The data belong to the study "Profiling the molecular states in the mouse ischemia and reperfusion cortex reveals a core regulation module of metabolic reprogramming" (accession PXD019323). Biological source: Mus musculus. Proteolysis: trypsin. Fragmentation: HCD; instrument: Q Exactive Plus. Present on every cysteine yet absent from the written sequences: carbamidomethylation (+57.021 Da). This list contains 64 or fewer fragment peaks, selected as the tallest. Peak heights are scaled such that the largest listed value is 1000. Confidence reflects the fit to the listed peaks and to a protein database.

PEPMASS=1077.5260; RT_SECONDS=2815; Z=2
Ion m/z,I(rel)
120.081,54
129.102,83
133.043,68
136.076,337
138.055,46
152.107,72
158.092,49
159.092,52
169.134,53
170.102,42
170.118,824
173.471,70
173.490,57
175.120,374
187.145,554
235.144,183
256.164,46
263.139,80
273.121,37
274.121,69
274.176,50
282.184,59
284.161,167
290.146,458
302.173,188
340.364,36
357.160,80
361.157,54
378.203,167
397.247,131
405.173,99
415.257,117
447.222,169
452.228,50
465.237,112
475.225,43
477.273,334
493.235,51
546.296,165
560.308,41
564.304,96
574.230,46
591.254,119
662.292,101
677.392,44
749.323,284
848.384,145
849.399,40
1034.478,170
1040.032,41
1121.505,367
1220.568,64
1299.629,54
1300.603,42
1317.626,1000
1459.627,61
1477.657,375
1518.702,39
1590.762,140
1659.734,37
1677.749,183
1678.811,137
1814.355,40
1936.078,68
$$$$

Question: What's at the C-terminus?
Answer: R, that is, arginine.

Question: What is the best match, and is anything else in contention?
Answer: {"VYK(hib)SLCPVSWVSAWDDR": "90%"}

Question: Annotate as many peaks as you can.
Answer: 133.043 (imm C(cam)), 136.076 (imm Y), 158.092 (y1-NH3), 159.092 (imm W), 175.120 (y1), 235.144 (a2), 263.139 (b2), 273.121 (y2-NH3), 274.121 (internal-LC), 274.176 (internal-K(hib)S-CO), 284.161 (internal-PVS), 290.146 (y2), 302.173 (internal-K(hib)S), 357.160 (internal-CPV), 361.157 (internal-SLC), 378.203 (internal-YK(hib)), 397.247 (internal-K(hib)SL-H2O), 405.173 (y3), 415.257 (internal-K(hib)SL), 447.222 (internal-YK(hib)S-H2O), 465.237 (internal-YK(hib)S), 477.273 (b3), 546.296 (b4-H2O), 564.304 (b4), 574.230 (y4-NH3), 591.254 (y4), 662.292 (y5), 677.392 (b5), 749.323 (y6), 848.384 (y7), 1034.478 (y8), 1121.505 (y9), 1220.568 (y10), 1300.603 (y11-NH3), 1317.626 (y11), 1477.657 (y12)

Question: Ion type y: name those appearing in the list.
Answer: y1, y2, y3, y4, y5, y6, y7, y8, y9, y10, y11 and y12.

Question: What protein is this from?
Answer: Cytochrome c oxidase subunit 6B1 (Cox6b1, P56391), residues 60 to 76.